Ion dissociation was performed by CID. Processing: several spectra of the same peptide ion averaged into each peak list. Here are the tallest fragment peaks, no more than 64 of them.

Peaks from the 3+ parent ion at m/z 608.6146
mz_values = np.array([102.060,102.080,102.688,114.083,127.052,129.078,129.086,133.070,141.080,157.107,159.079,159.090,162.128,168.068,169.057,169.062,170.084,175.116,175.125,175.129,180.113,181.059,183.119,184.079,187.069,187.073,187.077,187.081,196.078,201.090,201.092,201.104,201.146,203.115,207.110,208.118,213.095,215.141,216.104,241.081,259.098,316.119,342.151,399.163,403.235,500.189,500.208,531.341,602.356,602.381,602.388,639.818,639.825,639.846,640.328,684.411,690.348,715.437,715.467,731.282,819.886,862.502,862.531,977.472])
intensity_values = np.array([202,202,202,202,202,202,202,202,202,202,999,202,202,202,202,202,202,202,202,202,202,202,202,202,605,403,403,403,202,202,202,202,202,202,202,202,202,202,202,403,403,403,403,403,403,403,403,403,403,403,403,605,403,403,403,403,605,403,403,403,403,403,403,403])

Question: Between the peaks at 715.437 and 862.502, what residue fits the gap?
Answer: The residue matching the gap of 147.065 is phenylalanine (F), residue mass 147.068.

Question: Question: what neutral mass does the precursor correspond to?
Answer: 1822.822 Da. Working: subtract the proton mass 1.00728 from the m/z, then multiply by 3.

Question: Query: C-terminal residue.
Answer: Arginine [R].

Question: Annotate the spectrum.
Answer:
157.107: y1-H2O
159.079: a2
169.062: b2-H2O
175.116: y1
187.073: b2
316.119: b3
403.235: y3
531.341: y4
602.356: y5
639.818: y11^2
640.328: y11^2 iso1
690.348: y12^2
715.437: y6
862.502: y7

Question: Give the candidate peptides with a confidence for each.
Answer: {"DAEETGDDEFLAKLDR": "almost certain, 99%"}

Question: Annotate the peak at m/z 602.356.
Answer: The signal at m/z 602.356 corresponds to y5, namely the last 5 residues (AKLDR), charge 1+.

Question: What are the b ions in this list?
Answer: b2 and b3.

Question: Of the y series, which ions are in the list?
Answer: y1, y3, y4, y5, y6, y7, y11 and y12.